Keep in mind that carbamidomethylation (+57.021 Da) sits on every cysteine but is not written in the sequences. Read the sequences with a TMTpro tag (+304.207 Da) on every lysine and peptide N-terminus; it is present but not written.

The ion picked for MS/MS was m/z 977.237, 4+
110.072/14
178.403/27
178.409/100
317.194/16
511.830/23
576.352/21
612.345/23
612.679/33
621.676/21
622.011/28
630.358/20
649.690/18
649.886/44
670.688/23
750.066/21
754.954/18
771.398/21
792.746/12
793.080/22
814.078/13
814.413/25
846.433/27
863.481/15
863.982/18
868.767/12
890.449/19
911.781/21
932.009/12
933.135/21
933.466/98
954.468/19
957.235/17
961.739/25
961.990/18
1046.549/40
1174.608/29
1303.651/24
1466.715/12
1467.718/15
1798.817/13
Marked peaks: 110.072: H immonium | 317.194: y3 | 511.830: b4^2 | 576.352: b5^2 | 612.345: y6-H2O | 621.676: b11^3 | 622.011: b11^3 iso1 | 630.358: y6 | 649.886: b6^2 | 670.688: b12^3 | 754.954: b8^2 | 814.078: b16^3 | 814.413: b16^3 iso1 | 846.433: y8 | 863.481: b10^2 | 863.982: b10^2 iso1 | 932.009: b11^2 | 933.466: y9 | 1046.549: y10 | 1174.608: y11 | 1303.651: y12 | 1466.715: y13 | 1467.718: y13 iso1
Possible identities: {"AKVDEFPLCGHM[Oxidation]VSDEYEQLSSEALEAAR": 0.99}
Theoretical neutral mass: 3904.9109 Da
Cleavages seen: 15 of 28
Species: Homo sapiens
Observed mass: 3904.919 Da
Order taken from the database: A1-D4, P7-L8, C9-G10, V13-E16, S22-E23, A24-E26, A27-R29

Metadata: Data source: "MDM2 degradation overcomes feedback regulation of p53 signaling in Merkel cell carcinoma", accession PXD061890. Species of origin: Homo sapiens. Proteins were cut into peptides with trypsin. Spectra from Orbitrap Fusion Lumos, fragmentation method HCD.